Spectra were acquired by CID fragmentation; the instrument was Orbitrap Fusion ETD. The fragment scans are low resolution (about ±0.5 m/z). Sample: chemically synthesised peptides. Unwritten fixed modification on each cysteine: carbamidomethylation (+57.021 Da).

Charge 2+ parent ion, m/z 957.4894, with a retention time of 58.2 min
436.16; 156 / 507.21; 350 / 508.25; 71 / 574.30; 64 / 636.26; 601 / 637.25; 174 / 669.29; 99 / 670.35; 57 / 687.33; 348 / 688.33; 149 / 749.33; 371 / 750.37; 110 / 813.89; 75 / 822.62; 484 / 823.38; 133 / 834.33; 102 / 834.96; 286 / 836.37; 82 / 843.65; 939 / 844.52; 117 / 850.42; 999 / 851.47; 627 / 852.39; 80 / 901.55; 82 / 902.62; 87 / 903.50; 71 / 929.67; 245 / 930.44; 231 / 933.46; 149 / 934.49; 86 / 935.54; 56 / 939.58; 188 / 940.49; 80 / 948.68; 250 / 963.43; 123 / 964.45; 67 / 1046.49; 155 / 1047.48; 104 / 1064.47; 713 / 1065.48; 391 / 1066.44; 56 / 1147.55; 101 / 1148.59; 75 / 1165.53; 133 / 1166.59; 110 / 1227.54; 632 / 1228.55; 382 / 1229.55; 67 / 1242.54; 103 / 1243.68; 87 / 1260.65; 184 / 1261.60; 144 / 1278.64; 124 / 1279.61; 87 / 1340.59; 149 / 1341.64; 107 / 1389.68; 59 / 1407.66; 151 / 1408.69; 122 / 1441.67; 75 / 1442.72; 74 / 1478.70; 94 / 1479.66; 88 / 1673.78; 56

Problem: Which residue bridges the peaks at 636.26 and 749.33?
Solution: Gap of 113.07 observed, consistent with residue mass 113.08 for leucine or isoleucine (L/I).

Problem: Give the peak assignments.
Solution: 436.16 (y3) | 507.21 (y4) | 636.26 (y5) | 749.33 (y6) | 963.43 (y8) | 1064.47 (y9) | 1227.54 (y10) | 1340.59 (y11) | 1441.67 (y12) | 843.65 (y14²⁺) | 574.30 (b5) | 687.33 (b6) | 1165.53 (b10) | 1278.64 (b11) | 1407.66 (b12) | 1478.70 (b13) | 669.29 (b6-H2O) | 933.46 (b8-H2O) | 1147.55 (b10-H2O) | 1260.65 (b11-H2O) | 1389.68 (b12-H2O) | 850.42 (y7 or b7) | 1046.49 (b9-H2O or y9-H2O) | 948.68 (p-H2O²⁺) | 508.25 (y4 M+1) | 637.25 (y5 M+1) | 688.33 (b6 M+1) | 750.37 (y6 M+1) | 934.49 (b8-H2O M+1) | 964.45 (y8 M+1) | 1065.48 (y9 M+1) | 1166.59 (b10 M+1) | 1228.55 (y10 M+1) | 1261.60 (b11-H2O M+1) | 1279.61 (b11 M+1) | 1341.64 (y11 M+1) | 1408.69 (b12 M+1) | 1442.72 (y12 M+1) | 1479.66 (b13 M+1)

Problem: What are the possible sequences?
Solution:
1. LDPFTLYTLTLEACTR - high, 99%

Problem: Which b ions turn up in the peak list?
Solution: b5, b6, b10, b11, b12 and b13.